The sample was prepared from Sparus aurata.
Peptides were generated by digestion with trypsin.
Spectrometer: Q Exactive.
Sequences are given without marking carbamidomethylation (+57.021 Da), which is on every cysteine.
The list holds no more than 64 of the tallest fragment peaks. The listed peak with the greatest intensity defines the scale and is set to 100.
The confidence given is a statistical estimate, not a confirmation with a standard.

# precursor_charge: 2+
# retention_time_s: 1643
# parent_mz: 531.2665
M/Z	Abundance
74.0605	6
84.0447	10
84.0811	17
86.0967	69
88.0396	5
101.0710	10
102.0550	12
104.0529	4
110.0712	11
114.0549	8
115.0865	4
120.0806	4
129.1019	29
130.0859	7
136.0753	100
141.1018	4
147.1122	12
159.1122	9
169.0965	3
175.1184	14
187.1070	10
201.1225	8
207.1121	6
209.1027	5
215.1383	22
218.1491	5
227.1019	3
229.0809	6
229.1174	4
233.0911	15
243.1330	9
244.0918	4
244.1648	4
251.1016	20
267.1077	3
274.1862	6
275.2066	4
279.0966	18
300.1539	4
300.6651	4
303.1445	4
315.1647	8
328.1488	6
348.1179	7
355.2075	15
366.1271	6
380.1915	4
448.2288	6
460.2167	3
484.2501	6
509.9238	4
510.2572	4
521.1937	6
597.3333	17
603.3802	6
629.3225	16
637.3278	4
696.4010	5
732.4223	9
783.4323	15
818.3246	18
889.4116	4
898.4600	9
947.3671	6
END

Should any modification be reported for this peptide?
No, nothing to report.

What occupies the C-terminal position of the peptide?
K, lysine.

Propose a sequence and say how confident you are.
YDSVLEHAK (high)

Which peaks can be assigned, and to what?
84.0447: immonium E-H2O
84.0811: immonium K-NH3
86.0967: immonium L/I
88.0396: immonium D
102.0550: immonium E
110.0712: immonium H
129.1019: y(1)-H2O
130.0859: y(1)-NH3
136.0753: immonium Y
147.1122: y(1)
159.1122: int SV-CO
169.0965: int SV-H2O
187.1070: int SV
201.1225: y(2)-NH3
209.1027: int HA
215.1383: int LE-CO
218.1491: y(2)
243.1330: int LE
251.1016: a(2)
267.1077: int EH
279.0966: b(2)
348.1179: b(3)-H2O
355.2075: y(3)
366.1271: b(3)
380.1915: int LEH
484.2501: y(4)
597.3333: y(5)
696.4010: y(6)
783.4323: y(7)
898.4600: y(8)

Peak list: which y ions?
y1, y2, y3, y4, y5, y6, y7 and y8.

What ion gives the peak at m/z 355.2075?
The signal at m/z 355.2075 is annotated y(3): the last 3 residues (HAK), charge 1+.